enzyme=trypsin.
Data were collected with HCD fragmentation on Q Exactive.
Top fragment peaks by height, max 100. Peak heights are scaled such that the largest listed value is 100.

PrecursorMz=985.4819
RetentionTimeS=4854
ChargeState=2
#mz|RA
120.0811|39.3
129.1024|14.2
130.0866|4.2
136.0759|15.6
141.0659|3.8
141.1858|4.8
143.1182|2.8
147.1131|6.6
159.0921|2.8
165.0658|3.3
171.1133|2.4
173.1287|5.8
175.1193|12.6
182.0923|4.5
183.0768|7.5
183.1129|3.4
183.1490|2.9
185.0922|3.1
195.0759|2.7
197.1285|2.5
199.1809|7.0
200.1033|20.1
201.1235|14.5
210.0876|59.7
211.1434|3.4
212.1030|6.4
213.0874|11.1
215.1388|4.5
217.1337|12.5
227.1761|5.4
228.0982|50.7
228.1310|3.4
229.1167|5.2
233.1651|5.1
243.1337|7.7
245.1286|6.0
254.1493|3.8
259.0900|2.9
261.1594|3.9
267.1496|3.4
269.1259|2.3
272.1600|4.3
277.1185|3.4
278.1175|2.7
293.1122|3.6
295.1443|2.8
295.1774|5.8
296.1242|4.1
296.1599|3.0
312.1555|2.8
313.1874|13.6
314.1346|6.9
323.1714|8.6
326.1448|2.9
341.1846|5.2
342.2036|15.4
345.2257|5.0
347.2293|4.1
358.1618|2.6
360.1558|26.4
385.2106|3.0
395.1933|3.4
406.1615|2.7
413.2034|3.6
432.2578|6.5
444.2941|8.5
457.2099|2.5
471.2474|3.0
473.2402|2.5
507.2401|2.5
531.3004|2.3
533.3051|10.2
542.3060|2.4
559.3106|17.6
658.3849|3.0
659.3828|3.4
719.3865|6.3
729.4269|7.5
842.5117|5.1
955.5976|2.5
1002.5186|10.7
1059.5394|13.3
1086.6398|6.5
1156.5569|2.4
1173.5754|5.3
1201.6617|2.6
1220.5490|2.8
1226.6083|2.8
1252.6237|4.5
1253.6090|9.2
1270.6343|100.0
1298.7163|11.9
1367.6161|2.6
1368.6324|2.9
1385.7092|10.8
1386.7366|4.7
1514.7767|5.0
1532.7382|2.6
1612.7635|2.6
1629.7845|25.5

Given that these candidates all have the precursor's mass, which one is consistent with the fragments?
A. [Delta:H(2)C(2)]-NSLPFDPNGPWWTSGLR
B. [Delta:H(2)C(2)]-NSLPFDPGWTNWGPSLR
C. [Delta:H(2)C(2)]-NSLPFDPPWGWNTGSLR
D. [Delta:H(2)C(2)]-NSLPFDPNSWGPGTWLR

It's A: [Delta:H(2)C(2)]-NSLPFDPNGPWWTSGLR. Matched fragment ions of the b and y series: 14 for A, 8 for B, 10 for C and 9 for D.

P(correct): 0.90
Labelled peaks: 120.0811 is Imm-F, 141.0659 is b1, 143.1182 is internal GL-CO, 159.0921 is Imm-W, 171.1133 is internal GL, 173.1287 is internal SL-CO, 175.1193 is y1, 183.1129 is internal SL-H2O, 183.1490 is internal LP-CO, 185.0922 is internal DP-CO, 200.1033 is a2, 201.1235 is internal SL, 210.0876 is b2-H2O, 211.1434 is internal LP, 212.1030 is internal PN, 213.0874 is internal DP, 217.1337 is internal PF-CO, 228.0982 is b2, 245.1286 is internal PF, 269.1259 is internal PNG, 313.1874 is a3, 323.1714 is b3-H2O, 341.1846 is b3, 345.2257 is y3, 360.1558 is internal PFD, 432.2578 is y4, 457.2099 is internal PFDP, 473.2402 is internal LPFD, 533.3051 is y5, 719.3865 is y6, 1002.5186 is y8, 1059.5394 is y9, 1156.5569 is y10-NH3, 1173.5754 is y10, 1252.6237 is y11-H2O, 1253.6090 is y11-NH3, 1270.6343 is y11, 1368.6324 is y12-NH3, 1532.7382 is y13, 1612.7635 is y14-NH3, 1629.7845 is y14